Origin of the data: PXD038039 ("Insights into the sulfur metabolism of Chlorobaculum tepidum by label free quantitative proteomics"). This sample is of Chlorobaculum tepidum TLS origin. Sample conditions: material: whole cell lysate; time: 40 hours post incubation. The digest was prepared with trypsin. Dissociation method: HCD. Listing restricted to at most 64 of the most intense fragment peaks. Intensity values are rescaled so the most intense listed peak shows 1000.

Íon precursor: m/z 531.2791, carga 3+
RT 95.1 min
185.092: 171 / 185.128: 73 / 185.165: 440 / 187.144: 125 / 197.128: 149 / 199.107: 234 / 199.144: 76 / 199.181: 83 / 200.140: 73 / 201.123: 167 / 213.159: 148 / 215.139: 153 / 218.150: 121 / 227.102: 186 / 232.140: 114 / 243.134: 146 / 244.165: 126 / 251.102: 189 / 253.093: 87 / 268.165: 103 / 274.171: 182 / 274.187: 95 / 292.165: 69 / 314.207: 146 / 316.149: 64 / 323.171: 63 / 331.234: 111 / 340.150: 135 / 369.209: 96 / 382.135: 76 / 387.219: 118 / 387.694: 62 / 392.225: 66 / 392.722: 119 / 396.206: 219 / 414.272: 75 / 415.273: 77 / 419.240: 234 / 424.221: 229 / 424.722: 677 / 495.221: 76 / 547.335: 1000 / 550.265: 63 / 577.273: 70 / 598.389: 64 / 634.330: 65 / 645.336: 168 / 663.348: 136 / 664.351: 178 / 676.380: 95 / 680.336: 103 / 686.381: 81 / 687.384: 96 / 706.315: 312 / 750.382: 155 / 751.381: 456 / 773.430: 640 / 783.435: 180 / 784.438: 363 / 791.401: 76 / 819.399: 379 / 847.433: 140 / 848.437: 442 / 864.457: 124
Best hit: SGM(+15.99)TLAIEPM(+15.99)IALGR, fairly confident
Molecular formula: C67H118N18O22S2
Theoretical neutral mass: 1590.8110 Da
Share of listed intensity explained: 13%
Cleavages seen: 4 of 14
Protein match: Methionine aminopeptidase (map, Q8KAJ2)
Protein positions: 203-217
Measured neutral mass: 1590.815 Da
Stretches of unproven order: S1-A6, I7-E8, M10-L13, G14-R15
Ions assigned: 232.140 is y2, 387.219 is y7(2+), 577.273 is b6, 676.380 is y6, 773.430 is y7, 791.401 is a8, 819.399 is b8